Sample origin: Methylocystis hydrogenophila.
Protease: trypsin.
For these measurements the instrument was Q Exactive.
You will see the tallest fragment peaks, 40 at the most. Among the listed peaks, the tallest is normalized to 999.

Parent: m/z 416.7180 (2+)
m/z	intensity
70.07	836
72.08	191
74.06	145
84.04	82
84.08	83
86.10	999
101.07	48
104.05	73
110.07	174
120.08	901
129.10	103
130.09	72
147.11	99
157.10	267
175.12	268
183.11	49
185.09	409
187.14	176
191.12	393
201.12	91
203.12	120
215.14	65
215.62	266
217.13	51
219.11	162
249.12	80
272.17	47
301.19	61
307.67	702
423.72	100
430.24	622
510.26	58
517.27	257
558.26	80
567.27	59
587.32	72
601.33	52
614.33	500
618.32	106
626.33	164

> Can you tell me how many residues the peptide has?
A total of 8 residues.

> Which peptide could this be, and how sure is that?
FAPSPTGR
P(correct): 0.95
Not ruled out: nothing close

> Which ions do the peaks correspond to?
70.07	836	P immonium
72.08	191	unknown
74.06	145	T immonium
84.04	82	unknown
84.08	83	unknown
86.10	999	unknown
101.07	48	unknown
104.05	73	unknown
110.07	174	unknown
120.08	901	F immonium
129.10	103	unknown
130.09	72	unknown
147.11	99	unknown
157.10	267	int PS-CO
175.12	268	y1
183.11	49	unknown
185.09	409	int PS
187.14	176	unknown
191.12	393	a2
201.12	91	unknown
203.12	120	unknown
215.14	65	unknown
215.62	266	y4^2+
217.13	51	unknown
219.11	162	b2
249.12	80	unknown
272.17	47	unknown
301.19	61	unknown
307.67	702	y6^2+
423.72	100	unknown
430.24	622	y4
510.26	58	unknown
517.27	257	y5
558.26	80	unknown
567.27	59	unknown
587.32	72	unknown
601.33	52	unknown
614.33	500	y6
618.32	106	unknown
626.33	164	unknown

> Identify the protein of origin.
Glutamate--tRNA ligase (gltX_1, A0A9W6GRV0, Methylocystis echinoides), residues 8 to 15; the same sequence is also encoded elsewhere (other genes: 1).

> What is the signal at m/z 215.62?
Peak m/z 215.62 -> y4^2+: the last 4 residues (PTGR), charge 2+.